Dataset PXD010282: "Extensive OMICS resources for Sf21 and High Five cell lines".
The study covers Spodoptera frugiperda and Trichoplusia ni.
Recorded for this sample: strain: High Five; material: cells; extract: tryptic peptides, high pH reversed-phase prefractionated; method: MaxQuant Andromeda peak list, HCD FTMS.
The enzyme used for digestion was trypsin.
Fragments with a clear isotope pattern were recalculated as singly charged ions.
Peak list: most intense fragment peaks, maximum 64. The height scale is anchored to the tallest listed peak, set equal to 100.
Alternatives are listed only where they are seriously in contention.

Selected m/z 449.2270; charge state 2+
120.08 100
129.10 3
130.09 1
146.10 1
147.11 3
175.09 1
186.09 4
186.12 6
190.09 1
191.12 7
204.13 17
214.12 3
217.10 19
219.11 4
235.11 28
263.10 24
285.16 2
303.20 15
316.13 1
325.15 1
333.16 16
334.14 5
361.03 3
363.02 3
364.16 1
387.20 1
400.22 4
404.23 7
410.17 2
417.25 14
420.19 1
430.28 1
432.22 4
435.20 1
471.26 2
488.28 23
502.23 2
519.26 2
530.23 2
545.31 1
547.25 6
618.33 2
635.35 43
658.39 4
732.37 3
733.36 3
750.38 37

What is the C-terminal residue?
Lysine (K)

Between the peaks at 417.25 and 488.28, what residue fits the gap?
The match is alanine (A): gap 71.03, residue mass 71.04.

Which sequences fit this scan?
  FDFANVGK, almost certain, 99%

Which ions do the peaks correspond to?
| m/z | ion |
|---|---|
| 120.08 | immonium F |
| 129.10 | y_1-H2O |
| 130.09 | y_1-NH3 |
| 147.11 | y_1 |
| 186.09 | int(AN) |
| 186.12 | y_2-H2O |
| 191.12 | int(FA-CO) |
| 204.13 | y_2 |
| 214.12 | int(NV) |
| 219.11 | int(FA) |
| 235.11 | a_2 |
| 263.10 | b_2 |
| 285.16 | int(ANV) |
| 303.20 | y_3 |
| 333.16 | int(FAN) |
| 334.14 | int(DFA) |
| 400.22 | y_4-NH3 |
| 410.17 | b_3 |
| 417.25 | y_4 |
| 432.22 | int(FANV) |
| 471.26 | y_5-NH3 |
| 488.28 | y_5 |
| 618.33 | y_6-NH3 |
| 635.35 | y_6 |
| 732.37 | y_7-H2O |
| 733.36 | y_7-NH3 |
| 750.38 | y_7 |

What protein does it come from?
SFRICE_001092 (SFRICE_001092, A0A2H1WG25, Spodoptera frugiperda), residues 154 to 161 (not unique: other genes encoding it, 2).

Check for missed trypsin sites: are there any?
No site was missed.